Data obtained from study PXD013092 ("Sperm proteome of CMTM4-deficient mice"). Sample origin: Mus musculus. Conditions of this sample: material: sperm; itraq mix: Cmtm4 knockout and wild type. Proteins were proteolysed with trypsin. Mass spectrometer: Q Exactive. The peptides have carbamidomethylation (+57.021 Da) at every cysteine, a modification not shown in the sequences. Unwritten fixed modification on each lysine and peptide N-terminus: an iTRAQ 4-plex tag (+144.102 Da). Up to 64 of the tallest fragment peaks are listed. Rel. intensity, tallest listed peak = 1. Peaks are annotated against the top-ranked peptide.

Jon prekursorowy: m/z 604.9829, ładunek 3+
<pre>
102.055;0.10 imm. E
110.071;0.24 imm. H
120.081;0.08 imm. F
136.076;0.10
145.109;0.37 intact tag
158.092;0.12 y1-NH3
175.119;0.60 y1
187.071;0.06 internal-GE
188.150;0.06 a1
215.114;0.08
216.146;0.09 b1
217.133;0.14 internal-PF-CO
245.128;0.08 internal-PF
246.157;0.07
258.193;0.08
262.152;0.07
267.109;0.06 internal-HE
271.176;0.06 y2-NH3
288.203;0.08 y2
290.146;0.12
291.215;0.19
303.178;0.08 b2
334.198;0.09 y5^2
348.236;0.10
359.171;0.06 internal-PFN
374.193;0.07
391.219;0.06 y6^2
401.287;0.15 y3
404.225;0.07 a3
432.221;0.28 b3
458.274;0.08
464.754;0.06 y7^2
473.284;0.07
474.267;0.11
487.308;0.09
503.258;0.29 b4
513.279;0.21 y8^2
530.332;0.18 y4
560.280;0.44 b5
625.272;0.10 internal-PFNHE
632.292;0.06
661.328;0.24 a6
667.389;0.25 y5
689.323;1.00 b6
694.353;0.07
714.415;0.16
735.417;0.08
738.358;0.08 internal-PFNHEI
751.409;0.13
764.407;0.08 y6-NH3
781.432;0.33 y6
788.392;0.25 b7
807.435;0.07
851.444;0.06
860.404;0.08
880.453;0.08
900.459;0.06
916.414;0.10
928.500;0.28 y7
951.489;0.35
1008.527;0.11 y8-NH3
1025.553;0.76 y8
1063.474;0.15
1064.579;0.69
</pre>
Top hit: ASEAGEVPFNHEILR
Match probability: 0.99
Modified residues: only the fixed ones | Elemental formula: C77[13C]3H125N22[15N]O25 | Theoretical neutral mass: 1811.9288 Da | Backbone bonds with an ion: 14 of 14 | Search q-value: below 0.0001 | Source protein: COP9 signalosome complex subunit 6 (Cops6, O88545) | Protein positions: 241-255 | Protein's organism: Mus musculus